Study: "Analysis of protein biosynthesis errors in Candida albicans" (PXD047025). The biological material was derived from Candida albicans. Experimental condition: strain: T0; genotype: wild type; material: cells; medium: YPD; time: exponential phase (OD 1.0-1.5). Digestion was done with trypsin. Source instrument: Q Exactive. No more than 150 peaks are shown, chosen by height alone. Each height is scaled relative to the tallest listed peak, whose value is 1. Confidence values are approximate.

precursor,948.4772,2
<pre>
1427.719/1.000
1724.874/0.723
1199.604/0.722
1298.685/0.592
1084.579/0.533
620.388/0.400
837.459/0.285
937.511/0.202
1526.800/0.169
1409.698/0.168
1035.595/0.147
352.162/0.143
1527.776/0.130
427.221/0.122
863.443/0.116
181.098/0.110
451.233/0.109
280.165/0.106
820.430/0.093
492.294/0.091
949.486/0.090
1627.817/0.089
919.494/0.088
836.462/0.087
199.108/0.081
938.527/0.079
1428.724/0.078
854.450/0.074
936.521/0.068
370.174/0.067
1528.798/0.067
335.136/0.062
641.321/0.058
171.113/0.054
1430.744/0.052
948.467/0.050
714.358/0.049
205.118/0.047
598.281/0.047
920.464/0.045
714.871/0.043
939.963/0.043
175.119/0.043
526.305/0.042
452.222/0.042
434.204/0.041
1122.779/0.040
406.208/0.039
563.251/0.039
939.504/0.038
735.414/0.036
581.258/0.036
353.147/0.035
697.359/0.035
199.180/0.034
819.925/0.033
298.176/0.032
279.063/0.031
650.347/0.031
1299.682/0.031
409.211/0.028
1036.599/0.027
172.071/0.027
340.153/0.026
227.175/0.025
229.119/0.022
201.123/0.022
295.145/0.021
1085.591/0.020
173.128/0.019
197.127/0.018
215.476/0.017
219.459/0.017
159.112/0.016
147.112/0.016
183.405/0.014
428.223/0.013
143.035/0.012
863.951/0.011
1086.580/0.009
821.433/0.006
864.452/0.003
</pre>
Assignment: GNPTVEVDFTTDKGLFR (near certain)
Precursor mass error: -1.4 ppm; Matched intensity: 75%; Measured neutral mass: 1894.940 Da; Order not fixed by the main ion series: G1-N2, G14-F16
Fragment annotation: y12 1427.719, y15 1724.874, y10 1199.604, y11 1298.685, y9 1084.579, y5 620.388, y8 937.511, y13 1526.800, y12-H2O 1409.698, b4-H2O 352.162, int. PTVE 427.221, int. PT-H2O 181.098, b5-H2O 451.233, int. PTV-H2O 280.165, y4 492.294, y14 1627.817, y8-H2O 919.494, y7 836.462, int. PT 199.108, y12 13C 1428.724, b4 370.174, y11-NH3 2+ 641.321, int. GL 171.113, y12 2+ 714.358, b6 598.281, p-NH3 2+ 939.963, y1 175.119, b5-NH3 452.222, y6 735.414, b6-NH3 581.258, b4-NH3 353.147, b7 697.359, int. PTV 298.176, y11 13C 1299.682, b2 172.071, int. VE 229.119, int. TV 201.123, y9 13C 1085.591, int. TV-CO 173.128, int. PTVE 13C 428.223
Probable co-eluting peptide: LLDTDTSIVVPVDTHIR, charge 2, m/z 947.52; its peaks: b2 227.175, y4 526.305, y7 837.459, y8 936.521, y9 1035.595